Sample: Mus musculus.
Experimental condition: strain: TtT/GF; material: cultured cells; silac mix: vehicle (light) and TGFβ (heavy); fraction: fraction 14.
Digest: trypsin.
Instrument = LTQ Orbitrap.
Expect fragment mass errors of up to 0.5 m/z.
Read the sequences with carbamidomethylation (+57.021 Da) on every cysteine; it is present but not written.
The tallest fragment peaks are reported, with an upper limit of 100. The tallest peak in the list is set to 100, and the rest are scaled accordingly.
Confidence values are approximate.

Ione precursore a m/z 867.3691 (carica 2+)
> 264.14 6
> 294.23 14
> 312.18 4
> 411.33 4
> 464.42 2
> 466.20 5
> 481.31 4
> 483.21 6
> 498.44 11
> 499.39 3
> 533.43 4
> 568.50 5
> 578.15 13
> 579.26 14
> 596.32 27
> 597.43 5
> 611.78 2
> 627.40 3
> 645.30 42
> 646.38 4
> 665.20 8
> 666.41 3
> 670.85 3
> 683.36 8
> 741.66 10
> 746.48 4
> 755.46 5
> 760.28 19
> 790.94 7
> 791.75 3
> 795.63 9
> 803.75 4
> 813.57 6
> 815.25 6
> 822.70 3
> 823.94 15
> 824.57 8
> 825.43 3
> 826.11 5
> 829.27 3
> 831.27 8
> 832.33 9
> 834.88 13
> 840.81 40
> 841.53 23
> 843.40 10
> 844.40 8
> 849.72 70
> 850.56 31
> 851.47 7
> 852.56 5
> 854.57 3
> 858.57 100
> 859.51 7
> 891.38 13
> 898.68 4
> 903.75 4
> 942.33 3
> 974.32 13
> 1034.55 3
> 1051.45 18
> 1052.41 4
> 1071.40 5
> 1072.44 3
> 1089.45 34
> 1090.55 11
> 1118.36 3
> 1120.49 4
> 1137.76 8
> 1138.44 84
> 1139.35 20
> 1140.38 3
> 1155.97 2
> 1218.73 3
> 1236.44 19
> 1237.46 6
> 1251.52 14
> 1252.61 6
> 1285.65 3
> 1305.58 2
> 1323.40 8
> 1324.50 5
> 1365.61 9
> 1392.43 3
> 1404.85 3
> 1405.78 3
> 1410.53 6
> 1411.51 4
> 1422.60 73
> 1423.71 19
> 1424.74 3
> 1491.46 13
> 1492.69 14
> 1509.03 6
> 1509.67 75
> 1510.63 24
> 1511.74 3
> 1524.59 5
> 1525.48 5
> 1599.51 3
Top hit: SHSGNISCMDFSSNGK[Label:13C(6)]
Match confidence: high
Modifications: a heavy SILAC label on K16 | Formula: C62[13C]6H106N22O27S2 | Calculated mass: 1732.7240 Da | Precursor error: -0.2 ppm | Matched intensity: 66% | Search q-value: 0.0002 | From protein: Transducin beta-like protein 2 (Tbl2, Q9R099) | Protein's organism: Mus musculus | Neutral mass: 1732.724 Da | Order taken from the database: G15-K16
Fragment assignments:
b_3-H2O: 294.23
b_3: 312.18
y_4: 411.33
b_5-NH3: 466.20
y_5-NH3: 481.31
b_5: 483.21
y_5: 498.44
y_5 iso1: 499.39
b_6-H2O: 578.15
b_6-NH3: 579.26
b_6: 596.32
b_6 iso1: 597.43
y_6: 645.30
y_6 iso1: 646.38
b_7-H2O: 665.20
y_7: 760.28
y_15++: 823.94
b_8: 843.40
parent-H2O++: 858.57
y_8: 891.38
b_9: 974.32
y_9: 1051.45
y_9 iso1: 1052.41
b_10-H2O: 1071.40
b_10: 1089.45
b_10 iso1: 1090.55
y_10-H2O: 1120.49
y_10: 1138.44
y_10 iso1: 1139.35
b_11: 1236.44
b_11 iso1: 1237.46
y_11: 1251.52
y_11 iso1: 1252.61
b_12: 1323.40
b_12 iso1: 1324.50
y_12: 1365.61
b_13-H2O: 1392.43
b_13: 1410.53
b_13 iso1: 1411.51
y_13: 1422.60
y_13 iso1: 1423.71
y_14-NH3: 1492.69
y_14: 1509.67
y_14 iso1: 1510.63
b_14: 1524.59
b_14 iso1: 1525.48